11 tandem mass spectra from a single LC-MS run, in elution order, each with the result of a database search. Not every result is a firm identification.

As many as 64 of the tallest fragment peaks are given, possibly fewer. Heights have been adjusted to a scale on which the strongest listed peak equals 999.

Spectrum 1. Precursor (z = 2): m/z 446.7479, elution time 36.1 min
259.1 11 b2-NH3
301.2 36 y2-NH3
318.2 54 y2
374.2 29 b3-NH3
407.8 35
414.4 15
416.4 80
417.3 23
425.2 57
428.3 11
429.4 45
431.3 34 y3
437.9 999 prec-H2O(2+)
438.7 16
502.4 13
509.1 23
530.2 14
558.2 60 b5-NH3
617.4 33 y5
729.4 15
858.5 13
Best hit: QFDAIK[+43.0058]K
Confidence: very likely
Molecular formula: C40H65N11O12
Calculated mass: 891.4814 Da
Error: -0.2 ppm
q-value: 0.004
Protein match: Pyruvate dehydrogenase E1 component subunit alpha (pdhA, P21881)

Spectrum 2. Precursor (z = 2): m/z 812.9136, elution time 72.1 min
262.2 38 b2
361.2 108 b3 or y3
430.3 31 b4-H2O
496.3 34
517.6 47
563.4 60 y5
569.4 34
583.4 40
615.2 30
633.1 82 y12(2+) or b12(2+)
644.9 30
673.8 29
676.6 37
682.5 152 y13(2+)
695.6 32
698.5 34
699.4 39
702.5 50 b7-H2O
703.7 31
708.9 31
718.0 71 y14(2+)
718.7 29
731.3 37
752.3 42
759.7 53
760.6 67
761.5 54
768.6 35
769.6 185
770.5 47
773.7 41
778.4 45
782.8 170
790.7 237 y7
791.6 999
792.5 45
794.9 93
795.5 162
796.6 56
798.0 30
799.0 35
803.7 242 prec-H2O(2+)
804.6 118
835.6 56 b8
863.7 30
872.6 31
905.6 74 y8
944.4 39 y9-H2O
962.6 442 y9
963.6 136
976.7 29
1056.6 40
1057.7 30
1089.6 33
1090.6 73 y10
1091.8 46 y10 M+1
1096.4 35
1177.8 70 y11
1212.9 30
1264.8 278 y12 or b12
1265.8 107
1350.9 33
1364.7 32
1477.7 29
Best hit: [+43.0058]-FAVSSKGDQVSDTLK
Confidence: likely

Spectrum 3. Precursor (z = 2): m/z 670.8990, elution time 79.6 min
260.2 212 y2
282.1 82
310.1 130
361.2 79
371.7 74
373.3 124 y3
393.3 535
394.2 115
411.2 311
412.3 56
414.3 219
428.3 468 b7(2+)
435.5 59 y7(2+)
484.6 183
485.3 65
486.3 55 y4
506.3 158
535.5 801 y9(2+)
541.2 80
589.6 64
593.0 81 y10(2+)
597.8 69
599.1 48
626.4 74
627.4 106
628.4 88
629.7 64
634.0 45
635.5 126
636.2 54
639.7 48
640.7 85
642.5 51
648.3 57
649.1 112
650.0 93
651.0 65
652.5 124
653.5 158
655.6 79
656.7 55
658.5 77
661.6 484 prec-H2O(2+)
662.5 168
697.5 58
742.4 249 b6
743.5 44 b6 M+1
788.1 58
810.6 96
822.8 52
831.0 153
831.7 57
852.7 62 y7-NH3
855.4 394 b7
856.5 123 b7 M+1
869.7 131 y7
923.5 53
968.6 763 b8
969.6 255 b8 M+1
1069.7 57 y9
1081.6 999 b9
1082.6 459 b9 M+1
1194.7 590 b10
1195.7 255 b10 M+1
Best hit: [+57.0215]-VDAERNLLLIK
Confidence: very likely
Molecular formula: C59H105N17O18
Calculated mass: 1339.7823 Da
Error: +0.8 ppm
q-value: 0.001
Protein match: Large ribosomal subunit protein uL3 (rplC, P42920)

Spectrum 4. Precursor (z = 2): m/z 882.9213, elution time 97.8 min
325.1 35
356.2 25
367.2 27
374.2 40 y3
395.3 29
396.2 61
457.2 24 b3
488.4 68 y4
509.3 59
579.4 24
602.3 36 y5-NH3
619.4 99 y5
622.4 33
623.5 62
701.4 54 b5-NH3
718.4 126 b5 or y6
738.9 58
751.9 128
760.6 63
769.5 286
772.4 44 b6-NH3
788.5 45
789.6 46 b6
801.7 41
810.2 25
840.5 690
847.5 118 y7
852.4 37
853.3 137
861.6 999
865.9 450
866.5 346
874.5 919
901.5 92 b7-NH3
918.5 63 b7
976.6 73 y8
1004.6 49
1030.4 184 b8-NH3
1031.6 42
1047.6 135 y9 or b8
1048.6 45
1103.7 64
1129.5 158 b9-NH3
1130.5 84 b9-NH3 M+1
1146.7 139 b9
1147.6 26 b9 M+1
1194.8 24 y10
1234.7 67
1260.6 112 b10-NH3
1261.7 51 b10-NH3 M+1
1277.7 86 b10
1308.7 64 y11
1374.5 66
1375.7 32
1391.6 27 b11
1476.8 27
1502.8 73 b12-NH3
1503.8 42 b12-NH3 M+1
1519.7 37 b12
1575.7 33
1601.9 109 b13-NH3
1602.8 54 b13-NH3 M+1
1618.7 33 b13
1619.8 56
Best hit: [+43.0058]-RQENFAEEVMNQVK
Confidence: likely

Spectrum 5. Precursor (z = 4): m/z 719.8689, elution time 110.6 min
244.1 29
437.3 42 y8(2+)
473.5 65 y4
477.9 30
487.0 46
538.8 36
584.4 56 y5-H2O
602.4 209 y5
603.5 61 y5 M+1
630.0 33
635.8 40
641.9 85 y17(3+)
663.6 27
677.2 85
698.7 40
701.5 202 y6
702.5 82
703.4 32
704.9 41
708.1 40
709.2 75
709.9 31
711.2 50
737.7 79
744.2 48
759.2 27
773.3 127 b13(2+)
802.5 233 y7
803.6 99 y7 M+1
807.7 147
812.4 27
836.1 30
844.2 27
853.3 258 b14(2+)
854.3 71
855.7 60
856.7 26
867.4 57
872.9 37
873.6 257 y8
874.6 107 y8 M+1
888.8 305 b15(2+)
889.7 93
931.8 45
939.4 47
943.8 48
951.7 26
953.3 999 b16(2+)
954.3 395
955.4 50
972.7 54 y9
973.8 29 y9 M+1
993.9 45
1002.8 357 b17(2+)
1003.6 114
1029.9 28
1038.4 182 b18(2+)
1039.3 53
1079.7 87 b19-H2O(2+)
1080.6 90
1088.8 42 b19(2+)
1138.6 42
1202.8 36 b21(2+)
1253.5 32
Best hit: [+43.0058]-EIGQRVLDRFSEAC[+57.0215]AEVATVETKPK
Confidence: very likely
Molecular formula: C122H202N36O42S
Calculated mass: 2875.4498 Da
Error: -1.2 ppm
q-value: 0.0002
Protein match: Translation initiation factor IF-3 (infC, P55872)

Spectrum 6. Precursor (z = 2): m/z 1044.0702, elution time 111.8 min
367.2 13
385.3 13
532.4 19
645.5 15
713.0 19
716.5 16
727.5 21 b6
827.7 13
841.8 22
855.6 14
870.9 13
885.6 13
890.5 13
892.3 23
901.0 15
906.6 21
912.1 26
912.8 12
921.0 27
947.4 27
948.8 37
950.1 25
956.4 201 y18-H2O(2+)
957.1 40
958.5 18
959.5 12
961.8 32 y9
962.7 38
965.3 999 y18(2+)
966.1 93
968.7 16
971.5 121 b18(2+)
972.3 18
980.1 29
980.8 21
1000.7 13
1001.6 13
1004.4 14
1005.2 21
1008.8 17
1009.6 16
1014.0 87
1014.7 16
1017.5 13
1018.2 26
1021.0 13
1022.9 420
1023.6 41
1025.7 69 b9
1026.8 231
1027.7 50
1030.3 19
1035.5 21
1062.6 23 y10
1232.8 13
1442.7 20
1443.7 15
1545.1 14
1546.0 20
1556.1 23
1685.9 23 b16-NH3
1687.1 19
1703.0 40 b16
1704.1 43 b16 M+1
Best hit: [+43.0058]-DTRVIVQGITGSTALFHTK
Confidence: likely

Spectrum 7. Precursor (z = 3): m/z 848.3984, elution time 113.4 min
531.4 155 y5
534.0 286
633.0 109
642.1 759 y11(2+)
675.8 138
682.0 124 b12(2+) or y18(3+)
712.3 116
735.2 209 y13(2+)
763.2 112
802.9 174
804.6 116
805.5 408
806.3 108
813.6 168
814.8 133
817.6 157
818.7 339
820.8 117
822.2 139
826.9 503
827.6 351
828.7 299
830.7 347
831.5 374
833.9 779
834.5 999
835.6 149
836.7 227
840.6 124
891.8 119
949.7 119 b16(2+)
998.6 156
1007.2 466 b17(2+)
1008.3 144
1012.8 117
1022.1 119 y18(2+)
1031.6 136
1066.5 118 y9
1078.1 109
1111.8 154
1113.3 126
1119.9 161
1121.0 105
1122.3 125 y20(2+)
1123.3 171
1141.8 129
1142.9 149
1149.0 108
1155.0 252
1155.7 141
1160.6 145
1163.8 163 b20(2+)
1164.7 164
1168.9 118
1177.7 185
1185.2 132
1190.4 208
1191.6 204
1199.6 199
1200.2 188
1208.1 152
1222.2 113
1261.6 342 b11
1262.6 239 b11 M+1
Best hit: [+43.0058]-WAAETGRMEADTDTYRDLLSAK
Confidence: very likely
Molecular formula: C107H167N31O39S
Calculated mass: 2542.1758 Da
Error: -1.0 ppm
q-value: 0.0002
Protein match: Galactose-1-phosphate uridylyltransferase (galT, P39575)

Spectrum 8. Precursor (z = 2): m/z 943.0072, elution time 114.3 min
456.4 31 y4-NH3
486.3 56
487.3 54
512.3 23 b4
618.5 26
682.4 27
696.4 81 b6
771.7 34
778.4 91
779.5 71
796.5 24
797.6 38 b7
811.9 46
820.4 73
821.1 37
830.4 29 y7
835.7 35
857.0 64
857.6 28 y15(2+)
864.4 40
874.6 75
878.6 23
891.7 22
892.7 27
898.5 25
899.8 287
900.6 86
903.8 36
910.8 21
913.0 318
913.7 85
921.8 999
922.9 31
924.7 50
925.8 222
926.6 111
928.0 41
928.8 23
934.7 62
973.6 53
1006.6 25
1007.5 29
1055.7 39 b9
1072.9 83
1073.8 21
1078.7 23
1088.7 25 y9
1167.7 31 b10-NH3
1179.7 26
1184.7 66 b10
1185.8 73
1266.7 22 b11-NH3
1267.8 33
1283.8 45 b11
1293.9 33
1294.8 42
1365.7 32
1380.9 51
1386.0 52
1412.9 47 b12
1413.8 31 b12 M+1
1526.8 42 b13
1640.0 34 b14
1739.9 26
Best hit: [+43.0058]-QIARALTEEEVENIVK
Confidence: very likely
Molecular formula: C80H137N23O29
Calculated mass: 1883.9953 Da
Error: +2.4 ppm
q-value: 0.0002
Protein match: Probable NADH-dependent flavin oxidoreductase YqiG (yqiG, P54524)

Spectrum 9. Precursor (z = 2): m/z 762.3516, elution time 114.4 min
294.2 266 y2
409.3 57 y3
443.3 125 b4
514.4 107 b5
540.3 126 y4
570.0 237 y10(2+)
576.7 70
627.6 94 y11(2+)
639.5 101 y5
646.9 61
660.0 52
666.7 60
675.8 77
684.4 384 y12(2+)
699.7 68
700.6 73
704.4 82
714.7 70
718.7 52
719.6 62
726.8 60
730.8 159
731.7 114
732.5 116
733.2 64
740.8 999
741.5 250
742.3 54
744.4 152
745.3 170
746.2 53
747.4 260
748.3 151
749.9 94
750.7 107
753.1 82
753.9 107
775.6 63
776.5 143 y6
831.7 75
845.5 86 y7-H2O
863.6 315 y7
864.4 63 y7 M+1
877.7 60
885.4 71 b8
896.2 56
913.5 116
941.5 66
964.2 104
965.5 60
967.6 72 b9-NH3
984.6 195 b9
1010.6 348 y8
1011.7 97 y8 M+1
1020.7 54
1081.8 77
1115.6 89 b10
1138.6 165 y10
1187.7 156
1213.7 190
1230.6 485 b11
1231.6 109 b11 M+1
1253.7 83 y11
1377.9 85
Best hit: [+43.0058]-INDGAFSHVMDFK
Confidence: very likely
Molecular formula: C67H98N18O21S
Calculated mass: 1522.6875 Da
Error: +0.8 ppm
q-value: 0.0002
Protein match: Ribonuclease 3 (rnc, P51833)

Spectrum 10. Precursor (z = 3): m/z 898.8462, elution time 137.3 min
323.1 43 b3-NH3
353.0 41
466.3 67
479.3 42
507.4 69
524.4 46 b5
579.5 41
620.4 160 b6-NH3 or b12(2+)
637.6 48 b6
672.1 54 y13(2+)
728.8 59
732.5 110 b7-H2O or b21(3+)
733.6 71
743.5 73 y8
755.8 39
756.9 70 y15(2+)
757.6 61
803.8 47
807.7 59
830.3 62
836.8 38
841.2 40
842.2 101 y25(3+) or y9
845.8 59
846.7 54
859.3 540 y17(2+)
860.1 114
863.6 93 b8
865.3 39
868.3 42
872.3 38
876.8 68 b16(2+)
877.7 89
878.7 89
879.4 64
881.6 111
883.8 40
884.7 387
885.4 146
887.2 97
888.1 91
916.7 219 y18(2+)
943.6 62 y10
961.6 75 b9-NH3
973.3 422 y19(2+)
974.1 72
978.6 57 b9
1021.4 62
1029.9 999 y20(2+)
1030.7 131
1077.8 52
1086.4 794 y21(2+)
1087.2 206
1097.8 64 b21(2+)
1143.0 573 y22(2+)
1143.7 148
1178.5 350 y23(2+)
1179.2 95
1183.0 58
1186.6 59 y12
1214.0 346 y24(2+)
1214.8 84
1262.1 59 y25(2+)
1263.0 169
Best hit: K[+43.0058]PAALIILDGFGLRNETVGNAVALAK
Confidence: toss-up
Competing matches: [+43.0058]-KPAALIILDGFGLRNETVGNAVALAK, long shot
Too few site-determining ions to place the modification firmly.
Protein match: 2,3-bisphosphoglycerate-independent phosphoglycerate mutase (gpmI, P39773)

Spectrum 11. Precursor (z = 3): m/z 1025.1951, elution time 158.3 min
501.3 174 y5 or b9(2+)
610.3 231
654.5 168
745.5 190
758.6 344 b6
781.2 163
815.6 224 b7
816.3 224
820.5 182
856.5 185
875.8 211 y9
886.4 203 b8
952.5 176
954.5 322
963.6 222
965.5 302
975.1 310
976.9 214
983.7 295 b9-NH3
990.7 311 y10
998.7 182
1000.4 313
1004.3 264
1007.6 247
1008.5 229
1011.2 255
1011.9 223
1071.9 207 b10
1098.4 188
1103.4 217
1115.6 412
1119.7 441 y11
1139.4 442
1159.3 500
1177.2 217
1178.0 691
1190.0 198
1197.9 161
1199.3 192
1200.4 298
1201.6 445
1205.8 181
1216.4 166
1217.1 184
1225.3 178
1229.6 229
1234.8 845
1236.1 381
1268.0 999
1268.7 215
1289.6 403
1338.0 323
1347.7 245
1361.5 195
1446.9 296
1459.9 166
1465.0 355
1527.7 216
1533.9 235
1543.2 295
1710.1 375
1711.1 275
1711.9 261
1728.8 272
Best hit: [+43.0058]-NLVFQIGANATQQISVNIEDMGADALGIK
Confidence: toss-up

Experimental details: The biological material was derived from Bacillus subtilis subsp. subtilis str. 168. Conditions of this sample: strain: 168 trp+; material: cells; extract: Lys-C digest; method: LTQ Orbitrap Elite, CID. Fragmentation was carried out by CID. Fragment m/z values are accurate only to about 0.5.